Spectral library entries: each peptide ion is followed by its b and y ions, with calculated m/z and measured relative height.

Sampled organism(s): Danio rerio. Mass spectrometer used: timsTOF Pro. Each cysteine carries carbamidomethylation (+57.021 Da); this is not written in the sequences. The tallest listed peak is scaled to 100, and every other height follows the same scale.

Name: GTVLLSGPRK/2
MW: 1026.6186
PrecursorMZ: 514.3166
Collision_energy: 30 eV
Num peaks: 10
258.1448 25 b3
303.2139 8 y2
371.2289 8 b4
400.2667 25 y3
457.2881 39 y4
484.3130 7 b5
544.3202 91 y5
657.4042 100 y6
770.4883 56 y7
869.5567 23 y8

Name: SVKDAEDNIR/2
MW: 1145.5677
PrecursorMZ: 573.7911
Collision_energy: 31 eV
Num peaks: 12
288.2030 28 y2
402.2459 58 y3
430.2296 56 b4
501.2667 60 b5
517.2729 25 y4
630.3093 80 b6
646.3155 17 y5
717.3526 100 y6
745.3363 34 b7
832.3795 40 y7
960.4745 49 y8
972.4633 61 b9

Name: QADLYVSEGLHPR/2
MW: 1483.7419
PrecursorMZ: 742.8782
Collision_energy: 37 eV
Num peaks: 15
272.1717 36 y2
315.1299 100 b3
409.2306 33 y3
428.2140 35 b4
522.3147 21 y4
579.3362 24 y5
591.2773 56 b5
690.3457 6 b6
708.3787 41 y6
795.4108 25 y7
894.4792 19 y8
963.4418 6 b9
1057.5425 14 y9
1170.6266 12 y10
1356.6907 6 y12

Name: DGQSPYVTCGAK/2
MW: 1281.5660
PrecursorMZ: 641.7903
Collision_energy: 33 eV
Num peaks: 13
275.1714 27 y3
301.1143 99 b3
388.1463 46 b4
435.2020 28 y4
485.1991 39 b5
536.2497 100 y5
635.3181 6 y6
648.2624 33 b6
747.3308 34 b7
798.3815 26 y7
895.4342 17 y8
982.4662 45 y9
1110.5248 6 y10

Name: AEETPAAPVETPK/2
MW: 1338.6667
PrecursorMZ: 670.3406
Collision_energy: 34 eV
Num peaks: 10
330.1296 16 b3
345.2133 34 y3
431.1772 76 b4
599.2672 64 b6
670.3043 43 b7
670.3770 88 y6
741.4141 67 y7
812.4512 100 y8
909.5040 93 y9
1139.5942 64 y11

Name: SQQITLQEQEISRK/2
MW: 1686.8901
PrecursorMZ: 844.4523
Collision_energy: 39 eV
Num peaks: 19
216.0979 14 b2
303.2139 29 y2
344.1565 51 b3
390.2459 63 y3
457.2405 100 b4
503.3300 14 y4
558.2882 14 b5
632.3726 33 y5
671.3723 12 b6
760.4312 24 y6
799.4308 28 b7
889.4738 10 y7
928.4734 5 b8
1017.5323 38 y8
1056.5320 14 b9
1130.6165 30 y9
1185.5746 27 b10
1231.6641 19 y10
1344.7482 14 y11

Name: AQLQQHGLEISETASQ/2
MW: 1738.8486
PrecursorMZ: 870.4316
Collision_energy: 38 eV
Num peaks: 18
200.1030 100 b2
234.1084 44 y2
305.1456 74 y3
313.1870 47 b3
406.1932 31 y4
441.2456 64 b4
535.2358 97 y5
569.3042 94 b5
622.2679 36 y6
706.3631 55 b6
735.3519 46 y7
763.3846 45 b7
864.3945 14 y8
876.4686 51 b8
1005.5112 42 b9
1118.5953 14 b10
1506.7546 47 b14
1593.7867 13 b15